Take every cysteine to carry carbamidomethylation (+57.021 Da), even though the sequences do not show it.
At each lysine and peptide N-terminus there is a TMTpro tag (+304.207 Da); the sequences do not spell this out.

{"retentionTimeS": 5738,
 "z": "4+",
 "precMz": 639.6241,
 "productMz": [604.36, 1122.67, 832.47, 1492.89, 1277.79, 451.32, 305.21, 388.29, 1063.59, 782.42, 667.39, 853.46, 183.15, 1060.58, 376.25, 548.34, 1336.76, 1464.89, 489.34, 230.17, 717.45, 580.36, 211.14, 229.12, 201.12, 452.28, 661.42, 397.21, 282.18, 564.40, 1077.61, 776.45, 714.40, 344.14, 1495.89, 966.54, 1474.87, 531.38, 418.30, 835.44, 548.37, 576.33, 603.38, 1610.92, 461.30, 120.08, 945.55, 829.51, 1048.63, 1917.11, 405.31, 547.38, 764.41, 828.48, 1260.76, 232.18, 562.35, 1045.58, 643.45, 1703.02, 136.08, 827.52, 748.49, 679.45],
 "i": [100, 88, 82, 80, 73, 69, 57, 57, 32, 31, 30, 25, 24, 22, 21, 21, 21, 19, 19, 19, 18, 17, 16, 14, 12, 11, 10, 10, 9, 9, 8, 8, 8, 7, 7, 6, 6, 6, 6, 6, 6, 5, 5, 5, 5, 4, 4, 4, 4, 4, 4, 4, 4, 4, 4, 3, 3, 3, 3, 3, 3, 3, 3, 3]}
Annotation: 451.32 y1, 580.36 y2, 667.39 y3, 782.42 y4, 853.46 y5, 966.54 y6, 1063.59 y7, 1495.89 y8, 1610.92 y9, 376.25 b1, 489.34 b2, 604.36 b3, 717.45 b4, 832.47 b5, 945.55 b6, 1060.58 b7, 1492.89 b8, 1703.02 b10, 562.35 y2-H2O, 764.41 y4-H2O, 835.44 y5-H2O, 1045.58 y7-H2O, 1474.87 b8-H2O, 1464.89 a8, 183.15 int(PL-CO), 201.12 int(LD-CO), 211.14 int(PL), 229.12 int(LD), 282.18 int(PLA), 344.14 int(DID), 397.21 int(PLAD), 548.34 int(DK), 643.45 int(KPL), 661.42 int(LDK), 776.45 int(DLDK), 305.21 whole tag
Candidate: ALDIDLDKPLADSEK [99%]
Elemental formula: C95[13C]21H194N20[15N]6O36 | Calculated monoisotopic mass: 2554.4676 Da | Bonds covered: 14 of 14 | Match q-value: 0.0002 | From protein: AP-3 complex subunit delta-1 (Ap3d1, O54774) | Species: Mus musculus | Measured neutral mass: 2554.467 Da | Residues whose order the peaks leave open: none

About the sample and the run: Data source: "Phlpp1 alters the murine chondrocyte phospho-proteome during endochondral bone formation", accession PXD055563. The sample was taken from Mus musculus. Experimental condition: material: chondrocytes; extract: total protein (unenriched); fraction: 03. Proteolytic enzyme: trypsin. Spectrometer: Orbitrap Fusion Lumos.